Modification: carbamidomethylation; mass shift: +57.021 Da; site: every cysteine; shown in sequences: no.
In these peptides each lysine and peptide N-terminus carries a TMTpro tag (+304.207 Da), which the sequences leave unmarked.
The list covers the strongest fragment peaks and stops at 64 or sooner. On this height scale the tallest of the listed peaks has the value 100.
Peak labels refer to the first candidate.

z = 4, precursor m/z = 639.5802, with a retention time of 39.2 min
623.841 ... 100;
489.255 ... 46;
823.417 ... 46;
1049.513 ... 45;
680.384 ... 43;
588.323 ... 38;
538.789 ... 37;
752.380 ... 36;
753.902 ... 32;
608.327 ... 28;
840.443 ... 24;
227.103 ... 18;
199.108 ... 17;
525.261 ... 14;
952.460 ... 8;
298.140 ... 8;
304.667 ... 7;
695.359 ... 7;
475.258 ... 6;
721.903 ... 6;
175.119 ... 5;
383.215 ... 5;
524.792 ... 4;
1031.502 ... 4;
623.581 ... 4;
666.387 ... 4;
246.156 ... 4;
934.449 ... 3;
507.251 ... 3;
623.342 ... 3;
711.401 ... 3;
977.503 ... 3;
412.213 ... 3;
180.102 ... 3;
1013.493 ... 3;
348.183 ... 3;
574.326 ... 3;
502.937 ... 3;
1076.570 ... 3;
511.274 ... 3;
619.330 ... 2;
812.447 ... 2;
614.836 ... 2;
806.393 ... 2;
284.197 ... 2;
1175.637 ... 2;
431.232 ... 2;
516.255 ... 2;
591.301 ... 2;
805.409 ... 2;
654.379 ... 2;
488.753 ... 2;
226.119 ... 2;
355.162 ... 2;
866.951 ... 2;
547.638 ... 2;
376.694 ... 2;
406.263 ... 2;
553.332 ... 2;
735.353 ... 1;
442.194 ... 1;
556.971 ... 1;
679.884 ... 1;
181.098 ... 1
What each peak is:
* 175.119 = y1
* 199.108 = PE-CO internal
* 226.119 = PQ internal
* 227.103 = PE internal
* 246.156 = y2
* 284.197 = VAL internal
* 298.140 = PEA internal
* 304.667 = y5++
* 348.183 = y6++
* 355.162 = PEAG internal
* 376.694 = y7++
* 383.215 = y3
* 406.263 = b1
* 412.213 = y8++
* 431.232 = VALM(+15.99) internal
* 442.194 = PEAGS internal
* 489.255 = b6++
* 511.274 = y4
* 516.255 = y10-H2O++
* 525.261 = y10++
* 538.789 = b7++
* 553.332 = b2
* 588.323 = b8++
* 591.301 = y5-NH3
* 608.327 = y5
* 614.836 = b9-H2O++
* 623.581 = p-CH4SO++++
* 623.841 = b9++
* 654.379 = b3
* 680.384 = b10++
* 695.359 = y6
* 711.401 = b4
* 735.353 = y7-NH3
* 752.380 = y7
* 753.902 = b11++
* 805.409 = y8-H2O
* 806.393 = y8-NH3
* 812.447 = a5
* 823.417 = y8
* 840.443 = b5
* 866.951 = b13++
* 934.449 = y9-H2O
* 952.460 = y9
* 977.503 = b6
* 1031.502 = y10-H2O
* 1049.513 = y10
* 1076.570 = b7
* 1175.637 = b8
Top hit: TFTGEHVVALM(+15.99)PEAGSPQHAR
Match confidence: 99%
Precursor mass error: -0.2 ppm; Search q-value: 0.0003; Organism: Mus musculus; Stretches of unproven order: none

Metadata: The origin of the sample is Mus musculus. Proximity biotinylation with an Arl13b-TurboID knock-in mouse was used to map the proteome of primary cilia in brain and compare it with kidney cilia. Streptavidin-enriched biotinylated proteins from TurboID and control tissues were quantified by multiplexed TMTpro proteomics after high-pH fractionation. Experimental condition: extract: streptavidin-enriched biotinylated proteins; fraction: fraction 7. enzyme=trypsin. MS/MS fragmentation: HCD.